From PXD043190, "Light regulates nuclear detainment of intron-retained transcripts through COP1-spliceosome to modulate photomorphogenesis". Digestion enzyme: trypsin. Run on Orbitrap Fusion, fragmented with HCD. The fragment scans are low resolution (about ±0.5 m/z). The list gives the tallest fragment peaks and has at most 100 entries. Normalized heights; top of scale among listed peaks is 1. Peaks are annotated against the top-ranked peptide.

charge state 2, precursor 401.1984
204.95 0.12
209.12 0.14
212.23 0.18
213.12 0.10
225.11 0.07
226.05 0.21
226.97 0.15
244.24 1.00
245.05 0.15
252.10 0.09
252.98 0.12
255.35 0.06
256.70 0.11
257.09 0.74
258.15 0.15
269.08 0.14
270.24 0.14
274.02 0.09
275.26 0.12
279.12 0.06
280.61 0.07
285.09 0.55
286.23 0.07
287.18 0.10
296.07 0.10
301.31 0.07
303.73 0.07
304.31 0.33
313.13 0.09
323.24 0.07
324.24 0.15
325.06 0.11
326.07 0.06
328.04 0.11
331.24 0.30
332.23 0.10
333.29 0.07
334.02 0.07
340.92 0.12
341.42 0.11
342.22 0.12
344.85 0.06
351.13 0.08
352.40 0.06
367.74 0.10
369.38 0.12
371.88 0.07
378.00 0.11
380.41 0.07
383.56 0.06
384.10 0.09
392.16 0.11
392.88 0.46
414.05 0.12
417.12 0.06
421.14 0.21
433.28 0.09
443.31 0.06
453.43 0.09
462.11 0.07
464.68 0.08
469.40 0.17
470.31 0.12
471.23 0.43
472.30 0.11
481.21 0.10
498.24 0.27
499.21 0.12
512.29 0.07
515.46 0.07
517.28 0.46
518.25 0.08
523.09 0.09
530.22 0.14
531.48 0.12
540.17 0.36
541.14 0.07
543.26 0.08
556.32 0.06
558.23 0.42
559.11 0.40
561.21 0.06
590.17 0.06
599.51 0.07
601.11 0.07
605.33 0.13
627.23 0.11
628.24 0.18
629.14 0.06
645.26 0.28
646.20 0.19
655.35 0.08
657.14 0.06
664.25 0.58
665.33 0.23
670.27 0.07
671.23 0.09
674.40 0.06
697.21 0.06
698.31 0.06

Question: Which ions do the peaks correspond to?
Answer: 244.24 y2 | 257.09 a2 | 664.25 y6 | 285.09 b2 | 517.28 y5 | 471.23 b4 | 558.23 b5 | 331.24 y3 | 665.33 y6 iso1 | 342.22 b3 | 472.30 b4 iso1 | 392.16 precursor-H2O^2 | 655.35 b6 | 518.25 y5 iso1

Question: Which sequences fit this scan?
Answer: HFGESPK
Assignment confidence: 98%
Could also be: none close

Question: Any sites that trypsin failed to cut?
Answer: Missed cleavages: none.

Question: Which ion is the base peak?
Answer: Assignment for m/z 244.24: y2, i.e. the last 2 residues (PK), charge 1+.

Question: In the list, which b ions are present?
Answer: b2, b3, b4, b5 and b6.